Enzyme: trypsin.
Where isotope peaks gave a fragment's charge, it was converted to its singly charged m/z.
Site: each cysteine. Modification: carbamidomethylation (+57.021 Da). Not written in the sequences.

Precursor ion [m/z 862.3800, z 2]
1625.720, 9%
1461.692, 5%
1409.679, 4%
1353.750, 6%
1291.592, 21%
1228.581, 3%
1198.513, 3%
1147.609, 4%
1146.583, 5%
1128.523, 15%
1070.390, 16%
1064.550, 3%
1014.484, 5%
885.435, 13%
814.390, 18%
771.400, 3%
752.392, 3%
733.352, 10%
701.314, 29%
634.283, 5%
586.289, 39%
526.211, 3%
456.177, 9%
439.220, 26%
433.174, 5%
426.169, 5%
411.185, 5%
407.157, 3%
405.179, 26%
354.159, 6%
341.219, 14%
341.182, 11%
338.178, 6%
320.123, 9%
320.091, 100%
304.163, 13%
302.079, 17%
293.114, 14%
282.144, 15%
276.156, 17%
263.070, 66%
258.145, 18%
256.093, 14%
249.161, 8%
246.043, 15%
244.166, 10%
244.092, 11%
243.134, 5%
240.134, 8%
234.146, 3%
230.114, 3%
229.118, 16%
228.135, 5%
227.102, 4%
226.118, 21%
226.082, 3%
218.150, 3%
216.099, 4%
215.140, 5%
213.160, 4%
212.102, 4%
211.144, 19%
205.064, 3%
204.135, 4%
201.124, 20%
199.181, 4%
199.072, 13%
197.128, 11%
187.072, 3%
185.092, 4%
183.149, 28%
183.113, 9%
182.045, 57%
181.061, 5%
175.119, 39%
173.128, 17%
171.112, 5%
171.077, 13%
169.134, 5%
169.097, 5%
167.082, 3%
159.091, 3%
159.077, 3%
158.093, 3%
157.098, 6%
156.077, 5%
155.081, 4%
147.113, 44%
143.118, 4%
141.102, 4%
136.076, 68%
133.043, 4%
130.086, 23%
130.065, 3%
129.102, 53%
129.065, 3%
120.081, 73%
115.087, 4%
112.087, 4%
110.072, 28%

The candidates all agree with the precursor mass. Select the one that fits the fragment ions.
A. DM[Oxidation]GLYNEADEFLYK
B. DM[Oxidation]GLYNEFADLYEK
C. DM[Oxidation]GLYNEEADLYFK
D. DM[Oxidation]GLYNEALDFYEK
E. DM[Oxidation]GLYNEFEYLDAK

The peptide is DM[Oxidation]GLYNEALDFYEK (D). b and y ions matched in the spectrum: 10 for A, 11 for B, 9 for C, 14 for D and 10 for E.

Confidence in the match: very high
Interpreted peaks: 147.113 -> y1; 276.156 -> y2; 439.220 -> y3; 586.289 -> y4; 701.314 -> y5; 814.390 -> y6; 885.435 -> y7; 1014.484 -> y8; 1128.523 -> y9; 1291.592 -> y10; 1461.692 -> y12; 263.070 -> b2; 320.091 -> b3; 433.174 -> b4; 129.102 -> y1-H2O; 130.086 -> y1-NH3; 258.145 -> y2-H2O; 199.072 -> b2-CH4SO; 256.093 -> b3-CH4SO; 302.079 -> b3-H2O; 405.179 -> a4; 143.118 -> int(GL-CO); 171.112 -> int(GL); 201.124 -> int(LD-CO); 205.064 -> int(M[Oxidation]G); 216.099 -> int(NE-CO); 226.082 -> int(NE-H2O); 229.118 -> int(LD); 244.092 -> int(NE); 293.114 -> int(YE); 407.157 -> int(YNE); 426.169 -> int(DFY); 120.081 -> imm F; 136.076 -> imm Y